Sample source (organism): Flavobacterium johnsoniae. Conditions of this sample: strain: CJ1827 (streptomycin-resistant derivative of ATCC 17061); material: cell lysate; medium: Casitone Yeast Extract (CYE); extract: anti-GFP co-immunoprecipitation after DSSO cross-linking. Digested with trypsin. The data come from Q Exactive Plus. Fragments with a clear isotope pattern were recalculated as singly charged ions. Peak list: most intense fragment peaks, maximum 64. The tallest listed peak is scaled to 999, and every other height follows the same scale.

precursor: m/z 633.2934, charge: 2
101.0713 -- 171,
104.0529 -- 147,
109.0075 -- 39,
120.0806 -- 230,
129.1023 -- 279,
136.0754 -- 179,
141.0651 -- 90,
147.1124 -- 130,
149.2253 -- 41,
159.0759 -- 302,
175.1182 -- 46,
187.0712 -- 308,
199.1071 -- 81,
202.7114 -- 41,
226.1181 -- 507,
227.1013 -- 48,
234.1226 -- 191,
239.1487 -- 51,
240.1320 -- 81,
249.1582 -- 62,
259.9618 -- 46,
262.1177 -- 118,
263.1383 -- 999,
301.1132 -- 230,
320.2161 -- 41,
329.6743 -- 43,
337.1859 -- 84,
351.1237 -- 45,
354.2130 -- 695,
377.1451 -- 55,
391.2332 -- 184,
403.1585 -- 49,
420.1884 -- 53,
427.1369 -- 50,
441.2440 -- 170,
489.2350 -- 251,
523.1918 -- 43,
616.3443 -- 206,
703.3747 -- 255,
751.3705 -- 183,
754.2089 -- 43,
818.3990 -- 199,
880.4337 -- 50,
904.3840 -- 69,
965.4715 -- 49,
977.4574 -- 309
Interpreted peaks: y2 (263.1383), int(PQK) (354.2130), b2 (187.0712), a2 (159.0759), y6 (703.3747), F immonium (120.0806), b3 (301.1132), y5 (616.3443), y7 (818.3990), y3 (391.2332), Q immonium (101.0713), int(SPQK) (441.2440), int(NFD) (377.1451), y8 (965.4715)
What it could be: {"GENFDSPQKPF": "confident"}
Molecular formula: C57H80N14O19; Theoretical neutral mass: 1264.5724 Da; Error: -0.1 ppm; Matched intensity: 54%; Bond coverage: 7 of 10; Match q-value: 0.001; Stretches of unproven order: G1-E2, P7-Q8, P10-F11